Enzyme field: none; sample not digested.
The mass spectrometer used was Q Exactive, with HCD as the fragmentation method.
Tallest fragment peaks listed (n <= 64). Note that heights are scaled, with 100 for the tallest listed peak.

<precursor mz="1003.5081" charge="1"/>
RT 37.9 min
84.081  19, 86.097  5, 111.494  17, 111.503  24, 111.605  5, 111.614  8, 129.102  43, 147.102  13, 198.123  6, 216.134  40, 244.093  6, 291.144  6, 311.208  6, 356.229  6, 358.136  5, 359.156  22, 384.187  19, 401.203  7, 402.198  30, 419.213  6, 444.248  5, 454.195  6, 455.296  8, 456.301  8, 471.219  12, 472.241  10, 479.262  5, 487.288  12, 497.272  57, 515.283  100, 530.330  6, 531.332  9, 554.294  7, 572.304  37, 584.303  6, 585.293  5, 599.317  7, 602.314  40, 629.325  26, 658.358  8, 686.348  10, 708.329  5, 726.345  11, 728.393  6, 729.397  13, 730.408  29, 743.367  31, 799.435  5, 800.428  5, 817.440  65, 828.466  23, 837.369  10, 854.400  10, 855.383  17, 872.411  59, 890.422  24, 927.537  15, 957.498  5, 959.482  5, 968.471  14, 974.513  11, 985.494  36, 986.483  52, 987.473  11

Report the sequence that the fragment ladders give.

From precursor m/z 1003.5081 and charge 1+, the neutral mass comes to 1002.501 Da.

Stepping through the y ions from the C-terminus, beginning from water plus a proton (19.018):
y 602.314: +583.296 = unidentified residues
y 730.408: +128.094 = K
y 817.440: +87.032 = S
Whole peptide (MH+) minus the last y ion: 186.07 = a gap that could be W, or A + D, or E + G

b series, reading in from the N-terminus, initial value a proton (1.007):
b 402.198: +401.191 = unidentified residues
b 515.283: +113.085 = L/I
b 572.304: +57.021 = G
b 629.325: +57.021 = G
b 743.367: +114.042 = N
b 872.411: +129.044 = E
(MH+ - H2O) less the final b ion: 113.09 = L/I

Partial sequence: [186.07 Da]SKLGGNEL. L stands for leucine or isoleucine, which have the same mass.

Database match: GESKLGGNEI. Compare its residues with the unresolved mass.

186.07: GE, 186.064 by calculation
The peptide's calculated mass is 1002.498 Da.

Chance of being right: 99%
Marked peaks:
b(5)+ 515.283
y(8)+ 817.440
b(9)+ 872.411
b(5)-H2O+ 497.272
prec-NH3+ 986.483
SK internal 216.134
y(6)+ 602.314
b(6)+ 572.304
prec-H2O+ 985.494
b(8)+ 743.367
b(4)+ 402.198
y(7)+ 730.408
b(7)+ 629.325
imm. K-NH3 84.081
b(9)-NH3+ 855.383
y(5)-H2O+ 471.219
a(5)+ 487.288
b(8)-NH3+ 726.345
b(9)-H2O+ 854.400
b(6)-H2O+ 554.294
SK-H2O internal 198.123
y(6)-H2O+ 584.303
NE internal 244.093
KLGG internal 356.229
y(6)-NH3+ 585.293
imm. L/I 86.097
GGNE internal 358.136
y(8)-H2O+ 799.435